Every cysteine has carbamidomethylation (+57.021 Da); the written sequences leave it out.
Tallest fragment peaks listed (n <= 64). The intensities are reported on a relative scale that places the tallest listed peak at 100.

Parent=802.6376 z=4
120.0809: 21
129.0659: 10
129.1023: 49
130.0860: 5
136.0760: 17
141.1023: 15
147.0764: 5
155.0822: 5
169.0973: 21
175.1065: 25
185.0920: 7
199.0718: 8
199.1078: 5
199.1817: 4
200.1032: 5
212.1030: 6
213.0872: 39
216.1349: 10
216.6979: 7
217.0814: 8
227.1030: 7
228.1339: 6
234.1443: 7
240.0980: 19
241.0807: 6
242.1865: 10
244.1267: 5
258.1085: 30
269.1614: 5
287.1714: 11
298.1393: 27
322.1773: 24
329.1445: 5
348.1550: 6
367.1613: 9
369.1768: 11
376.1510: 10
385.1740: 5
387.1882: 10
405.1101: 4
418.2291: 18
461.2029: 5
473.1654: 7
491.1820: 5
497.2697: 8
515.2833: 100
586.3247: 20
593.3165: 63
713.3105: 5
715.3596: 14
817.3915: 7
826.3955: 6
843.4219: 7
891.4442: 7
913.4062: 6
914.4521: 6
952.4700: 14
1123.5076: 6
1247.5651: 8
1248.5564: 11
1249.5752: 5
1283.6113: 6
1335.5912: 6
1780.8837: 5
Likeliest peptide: SKAPAEAADAKEPEATAAAPAESEAQEAPPSSK, very likely
Modifications: none; Molecular formula: C134H215N37O54; Theoretical neutral mass: 3206.5215 Da; Mass error: -0.1 ppm; Share of listed intensity explained: 43%; Bond coverage: 11 of 32; Taxon: Aspergillus fumigatus; Neutral mass: 3206.521 Da; Order taken from the database: S1-K2, P4-A5, E6-A19, P20-E24, P30-S31, S32-K33
Peak assignments:
120.0809: 21 "unassigned"
129.0659: 10 "unassigned"
129.1023: 49 "y1-H2O"
130.0860: 5 "y1-NH3"
136.0760: 17 "unassigned"
141.1023: 15 "unassigned"
147.0764: 5 "unassigned"
155.0822: 5 "unassigned"
169.0973: 21 "unassigned"
175.1065: 25 "unassigned"
185.0920: 7 "unassigned"
199.0718: 8 "unassigned"
199.1078: 5 "b2-NH3"
199.1817: 4 "unassigned"
200.1032: 5 "unassigned"
212.1030: 6 "unassigned"
213.0872: 39 "unassigned"
216.1349: 10 "b2"
216.6979: 7 "unassigned"
217.0814: 8 "unassigned"
227.1030: 7 "unassigned"
228.1339: 6 "b5(2+)"
234.1443: 7 "y2"
240.0980: 19 "unassigned"
241.0807: 6 "unassigned"
242.1865: 10 "unassigned"
244.1267: 5 "unassigned"
258.1085: 30 "int. AAD"
269.1614: 5 "b3-H2O"
287.1714: 11 "b3"
298.1393: 27 "int. PAE"
322.1773: 24 "unassigned"
329.1445: 5 "int. EAQ"
348.1550: 6 "unassigned"
367.1613: 9 "unassigned"
369.1768: 11 "int. APAE"
376.1510: 10 "unassigned"
385.1740: 5 "int. PAES"
387.1882: 10 "unassigned"
405.1101: 4 "unassigned"
418.2291: 18 "y4"
461.2029: 5 "unassigned"
473.1654: 7 "unassigned"
491.1820: 5 "unassigned"
497.2697: 8 "y5-H2O"
515.2833: 100 "y5"
586.3247: 20 "y6"
593.3165: 63 "unassigned"
713.3105: 5 "unassigned"
715.3596: 14 "y7"
817.3915: 7 "unassigned"
826.3955: 6 "y8-NH3"
843.4219: 7 "y8"
891.4442: 7 "unassigned"
913.4062: 6 "unassigned"
914.4521: 6 "y9"
952.4700: 14 "unassigned"
1123.5076: 6 "unassigned"
1247.5651: 8 "unassigned"
1248.5564: 11 "unassigned"
1249.5752: 5 "unassigned"
1283.6113: 6 "unassigned"
1335.5912: 6 "unassigned"
1780.8837: 5 "b19"

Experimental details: Sample: Aspergillus fumigatus CEA10. Surface proteins of Aspergillus fumigatus were labelled with Sulfo-NHS-LC-Biotin at several developmental stages (dormant conidia, swollen conidia, germlings, hyphae). Biotinylated samples were compared with non-biotinylated controls, and PBS and SDS extracts were analysed separately. Recorded for this sample: strain: CEA10; extract: SDS buffer extract. The protease used was trypsin. MS/MS acquired on Q Exactive HF.